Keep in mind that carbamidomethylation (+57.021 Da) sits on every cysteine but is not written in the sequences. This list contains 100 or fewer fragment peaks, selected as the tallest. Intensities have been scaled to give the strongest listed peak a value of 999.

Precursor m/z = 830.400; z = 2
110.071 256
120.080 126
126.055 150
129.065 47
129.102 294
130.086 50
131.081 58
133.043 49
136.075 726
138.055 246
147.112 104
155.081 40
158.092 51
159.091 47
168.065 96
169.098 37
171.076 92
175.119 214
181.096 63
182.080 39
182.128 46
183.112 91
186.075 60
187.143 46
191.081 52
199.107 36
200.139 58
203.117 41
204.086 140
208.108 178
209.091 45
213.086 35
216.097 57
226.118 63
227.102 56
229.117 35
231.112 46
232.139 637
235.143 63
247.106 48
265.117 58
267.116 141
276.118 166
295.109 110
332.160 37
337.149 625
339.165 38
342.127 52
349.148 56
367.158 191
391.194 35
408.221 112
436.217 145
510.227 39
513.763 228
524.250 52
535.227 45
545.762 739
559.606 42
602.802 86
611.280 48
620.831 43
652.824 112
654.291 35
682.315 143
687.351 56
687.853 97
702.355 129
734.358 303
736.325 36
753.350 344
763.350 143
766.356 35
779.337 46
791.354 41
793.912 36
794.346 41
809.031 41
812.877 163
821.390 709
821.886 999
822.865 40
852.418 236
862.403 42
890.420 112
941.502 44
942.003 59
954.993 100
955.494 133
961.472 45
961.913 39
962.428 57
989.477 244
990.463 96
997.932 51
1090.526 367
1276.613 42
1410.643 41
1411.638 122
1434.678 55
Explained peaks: 110.071: H immonium; 136.075: Y immonium; 155.081: internal-PG; 158.092: y1-17; 159.091: W immonium; 175.119: y1; 208.108: b2-18; 209.091: b2-17; 226.118: b2; 232.139: y2; 247.106: internal-TY-18; 265.117: internal-TY; 367.158: b4-17; 510.227: y4; 545.762: y10^2; 611.280: y5; 654.291: b6-17; 682.315: y6; 736.325: y7-17; 753.350: y7; 766.356: y14^2; 791.354: b7-17; 821.390: p-18^2; 821.886: p-17^2; 852.418: y8; 890.420: b8-17; 989.477: y9; 1090.526: y10; 1276.613: y11; 1410.643: b13-18; 1411.638: b13-17; 1434.678: y13
Rank 1: QPGTWTHVAATYDGR
ID confidence: 0.99
Modifications: none; Elemental formula: C73H106N22O23; Theoretical neutral mass: 1658.7801 Da; Share of listed intensity explained: 53%; Backbone bonds with an ion: 12 of 14; Species: Homo sapiens; Neutral mass: 1658.785 Da; Order taken from the database: G3-T4, Y12-D13

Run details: Sample species: Homo sapiens. Urine ultrafiltration separating proteins (retentate, digested) from endogenous peptides (filtrate); each fractionated into pooled fractions (3-5, 6, 7-9); LC-MS/MS on Q Exactive, duplicate injections. Sample conditions: material: urine; clinical group: healthy; extract: protein fraction (ultrafiltration retentate, digested); fraction: fraction 6; method: LC-MS/MS, Q Exactive. The fragments were produced by HCD.